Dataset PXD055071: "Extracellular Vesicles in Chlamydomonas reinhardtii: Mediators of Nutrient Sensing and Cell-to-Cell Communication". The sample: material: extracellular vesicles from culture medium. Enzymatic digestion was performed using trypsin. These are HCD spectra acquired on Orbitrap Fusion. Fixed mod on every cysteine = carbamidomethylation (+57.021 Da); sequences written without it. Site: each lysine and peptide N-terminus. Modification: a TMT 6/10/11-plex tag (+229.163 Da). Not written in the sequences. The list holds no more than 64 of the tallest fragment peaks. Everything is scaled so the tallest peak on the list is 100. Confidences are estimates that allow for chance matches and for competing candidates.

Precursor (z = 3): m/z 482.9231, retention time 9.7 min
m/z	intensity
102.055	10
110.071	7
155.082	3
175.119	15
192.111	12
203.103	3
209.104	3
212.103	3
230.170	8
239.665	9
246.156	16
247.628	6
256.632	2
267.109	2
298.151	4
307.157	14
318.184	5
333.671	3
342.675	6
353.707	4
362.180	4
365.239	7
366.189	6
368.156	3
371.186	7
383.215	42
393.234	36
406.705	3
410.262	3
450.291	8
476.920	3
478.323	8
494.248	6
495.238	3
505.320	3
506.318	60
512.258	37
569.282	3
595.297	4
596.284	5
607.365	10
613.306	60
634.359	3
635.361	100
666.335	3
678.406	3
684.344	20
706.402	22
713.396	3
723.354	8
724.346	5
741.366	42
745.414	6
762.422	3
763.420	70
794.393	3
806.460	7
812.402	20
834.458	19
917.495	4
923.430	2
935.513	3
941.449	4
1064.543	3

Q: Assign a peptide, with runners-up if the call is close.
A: YIEAGATEHAR, probability 0.99

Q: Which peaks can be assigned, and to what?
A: Imm-E at 102.055, Imm-H at 110.071, y1 at 175.119, y3++ at 192.111, int. HA at 209.104, tag ion at 230.170, y2 at 246.156, y4-H2O++ at 247.628, y4++ at 256.632, int. EH at 267.109, y5-H2O++ at 298.151, y5++ at 307.157, y6-H2O++ at 333.671, y6++ at 342.675, y7-H2O++ at 362.180, a1 at 365.239, y3-NH3 at 366.189, int. TEH at 368.156, y7++ at 371.186, y3 at 383.215, b1 at 393.234, y8++ at 406.705, precursor-H2O+++ at 476.920, a2 at 478.323, y4-H2O at 494.248, b2 at 506.318, y4 at 512.258, y5-H2O at 595.297, y5-NH3 at 596.284, a3 at 607.365, y5 at 613.306, b3 at 635.361, y6-H2O at 666.335, a4 at 678.406, y6 at 684.344, b4 at 706.402, y7-H2O at 723.354, y7 at 741.366, b5-H2O at 745.414, b5 at 763.420, y8-H2O at 794.393, a6 at 806.460, y8 at 812.402, b6 at 834.458, b7-H2O at 917.495, y9-H2O at 923.430, b7 at 935.513, y9 at 941.449, b8 at 1064.543

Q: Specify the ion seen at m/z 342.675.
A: m/z 342.675, ion y6++, the last 6 residues (ATEHAR), charge 2+.

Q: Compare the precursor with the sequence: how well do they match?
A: Against the calculated m/z of 482.9228, the error is +0.6 ppm.